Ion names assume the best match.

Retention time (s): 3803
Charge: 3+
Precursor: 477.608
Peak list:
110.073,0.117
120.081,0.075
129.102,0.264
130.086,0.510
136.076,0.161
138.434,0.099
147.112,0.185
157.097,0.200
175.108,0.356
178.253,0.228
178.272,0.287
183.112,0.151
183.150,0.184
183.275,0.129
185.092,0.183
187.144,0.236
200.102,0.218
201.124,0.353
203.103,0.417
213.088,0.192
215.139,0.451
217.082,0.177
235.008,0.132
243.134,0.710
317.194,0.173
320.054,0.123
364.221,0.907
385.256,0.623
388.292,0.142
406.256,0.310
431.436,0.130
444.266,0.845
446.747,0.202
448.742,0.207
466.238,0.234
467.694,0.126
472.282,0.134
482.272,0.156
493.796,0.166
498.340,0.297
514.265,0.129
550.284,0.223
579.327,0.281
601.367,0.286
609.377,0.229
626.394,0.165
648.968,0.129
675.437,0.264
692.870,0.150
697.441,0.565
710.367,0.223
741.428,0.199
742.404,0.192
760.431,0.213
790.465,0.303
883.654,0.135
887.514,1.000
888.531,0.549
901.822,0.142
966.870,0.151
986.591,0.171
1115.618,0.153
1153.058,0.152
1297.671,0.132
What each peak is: [(147.112, "y1"), (388.292, "y3"), (675.437, "y6"), (790.465, "y7"), (887.514, "y8"), (444.266, "y8 2+"), (986.591, "y9"), (493.796, "y9 2+"), (1115.618, "y10"), (203.103, "b2"), (129.102, "y1-H2O"), (130.086, "y1-NH3"), (185.092, "b2-H2O"), (175.108, "a2")]
Top candidate: TTIEVPDSSILKK (confidence 99%)
Calculated monoisotopic mass: 1429.8028 Da
Intensity explained: 29%
Protein match: DENN domain-containing protein 10 (DENND10, Q8TCE6)
Organism: Homo sapiens
Residues the ladder does not order: S8-I10, L11-K12

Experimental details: Source species: Homo sapiens. Sample details: clinical group: acute myeloid leukemia; extract: HLA-bound peptides (immunoprecipitation). Digestion enzyme: none used. Ion dissociation was performed by HCD.